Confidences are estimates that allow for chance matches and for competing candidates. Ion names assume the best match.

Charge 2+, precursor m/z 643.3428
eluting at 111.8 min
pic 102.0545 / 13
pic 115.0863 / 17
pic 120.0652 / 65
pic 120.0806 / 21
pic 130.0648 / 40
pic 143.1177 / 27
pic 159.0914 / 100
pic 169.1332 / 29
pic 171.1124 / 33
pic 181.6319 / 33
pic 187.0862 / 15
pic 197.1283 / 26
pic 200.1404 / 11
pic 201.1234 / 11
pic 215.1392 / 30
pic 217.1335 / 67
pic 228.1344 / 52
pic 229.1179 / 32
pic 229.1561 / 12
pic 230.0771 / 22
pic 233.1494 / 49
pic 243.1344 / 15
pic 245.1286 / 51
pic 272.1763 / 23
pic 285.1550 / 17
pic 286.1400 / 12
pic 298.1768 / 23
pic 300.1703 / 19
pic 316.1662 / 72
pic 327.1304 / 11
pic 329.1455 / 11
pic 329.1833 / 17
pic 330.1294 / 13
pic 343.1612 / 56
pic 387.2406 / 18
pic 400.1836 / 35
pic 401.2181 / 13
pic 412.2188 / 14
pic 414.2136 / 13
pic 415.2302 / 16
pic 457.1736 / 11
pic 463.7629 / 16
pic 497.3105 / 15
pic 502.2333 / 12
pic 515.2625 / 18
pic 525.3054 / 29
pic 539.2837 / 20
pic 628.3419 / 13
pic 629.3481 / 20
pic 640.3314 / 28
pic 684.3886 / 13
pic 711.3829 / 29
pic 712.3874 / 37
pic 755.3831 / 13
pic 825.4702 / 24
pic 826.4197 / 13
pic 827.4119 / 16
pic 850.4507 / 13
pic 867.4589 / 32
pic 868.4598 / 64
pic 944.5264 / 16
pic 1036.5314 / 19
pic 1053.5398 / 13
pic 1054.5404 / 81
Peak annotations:
m/z 102.0545: y1-H2O
m/z 120.0652: y1
m/z 159.0914: immonium W
m/z 200.1404: a3
m/z 215.1392: y2-H2O
m/z 228.1344: b3
m/z 233.1494: y2
m/z 286.1400: internal GLD
m/z 298.1768: internal PVT
m/z 329.1833: internal TGGL
m/z 343.1612: b4
m/z 401.2181: y3-H2O
m/z 412.2188: internal PVTGG
m/z 414.2136: internal GGLW
m/z 525.3054: internal PVTGGL
m/z 539.2837: b6
m/z 628.3419: y6-H2O
m/z 640.3314: b7
m/z 867.4589: b10
m/z 1053.5398: b11
Assignment: GGLDPVTGGLWLT, 0.99
Modifications: none | Share of listed intensity explained: 35% | Cleavages seen: 7 of 12 | Neutral mass: 1284.671 Da | Peptide ends: one end was not made by the enzyme | Order not fixed by the main ion series: G1-L3, P5-V6, G8-L10

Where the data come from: The sample was sourced from Arabidopsis thaliana. The study asks how light and the E3 ligase COP1 control intron retention and nuclear detainment of intron-retained transcripts through the spliceosome during Arabidopsis seedling photomorphogenesis. For this proteomics part, tagged dominant cop1-6 suppressor proteins (DCS1–DCS6) were immunoprecipitated from overexpression lines, and co-purified proteins were identified to define the DCS interactomes and their links to the spliceosome. The sample: genotype: DCS2 overexpression (YFP tag); treatment: immunoprecipitation bait DCS2 (YFP tag). Enzyme used for proteolysis: trypsin. Spectra were recorded on Orbitrap Fusion using HCD fragmentation.